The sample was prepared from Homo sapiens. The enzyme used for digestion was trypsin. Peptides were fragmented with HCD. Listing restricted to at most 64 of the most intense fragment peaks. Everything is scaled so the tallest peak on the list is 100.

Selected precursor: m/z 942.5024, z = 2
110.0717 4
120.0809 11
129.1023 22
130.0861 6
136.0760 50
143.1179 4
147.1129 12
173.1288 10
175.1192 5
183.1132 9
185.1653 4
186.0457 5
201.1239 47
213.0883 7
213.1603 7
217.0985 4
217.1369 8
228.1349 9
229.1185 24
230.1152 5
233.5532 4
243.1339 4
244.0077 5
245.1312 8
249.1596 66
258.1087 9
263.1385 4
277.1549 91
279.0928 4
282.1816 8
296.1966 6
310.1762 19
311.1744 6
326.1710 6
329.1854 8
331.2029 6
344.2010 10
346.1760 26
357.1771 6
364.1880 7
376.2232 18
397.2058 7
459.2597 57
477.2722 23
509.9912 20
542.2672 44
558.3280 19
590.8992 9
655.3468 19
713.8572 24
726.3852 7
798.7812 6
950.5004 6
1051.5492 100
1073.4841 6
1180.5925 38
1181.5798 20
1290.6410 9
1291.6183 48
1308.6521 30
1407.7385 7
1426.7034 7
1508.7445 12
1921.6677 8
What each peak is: {"147.1129": "y1", "310.1762": "y2", "542.2672": "y4", "655.3468": "y5", "726.3852": "y6", "1051.5492": "y9", "1180.5925": "y10", "1308.6521": "y11", "277.1549": "b2", "376.2232": "b3", "477.2722": "b4", "129.1023": "y1-H2O", "130.0861": "y1-NH3", "1290.6410": "y11-H2O", "1291.6183": "y11-NH3", "459.2597": "b4-H2O", "558.3280": "b5-H2O", "249.1596": "a2", "173.1288": "int VT-CO", "183.1132": "int VT-H2O", "201.1239": "int VT", "213.0883": "int PD", "228.1349": "int VQ", "229.1185": "int DL", "230.1152": "int QE-CO", "258.1087": "int QE", "263.1385": "int YV", "326.1710": "int PDL", "346.1760": "int YVT-H2O", "357.1771": "int VQE", "364.1880": "int YVT", "397.2058": "int PDLA", "136.0760": "imm Y"}
What it could be:
#1 LYVTVQEPDLAITMYK (probable)
PTMs: none | Elemental formula: C87H138N18O26S | Explained intensity: 78% | Backbone bonds with an ion: 11 of 15 | Protein match: Intraflagellar transport protein 172 homolog (IFT172, Q9UG01) | Protein positions: 993-1008 | Protein's organism: Homo sapiens | Order not fixed by the main ion series: L1-Y2, P8-L10, T13-M14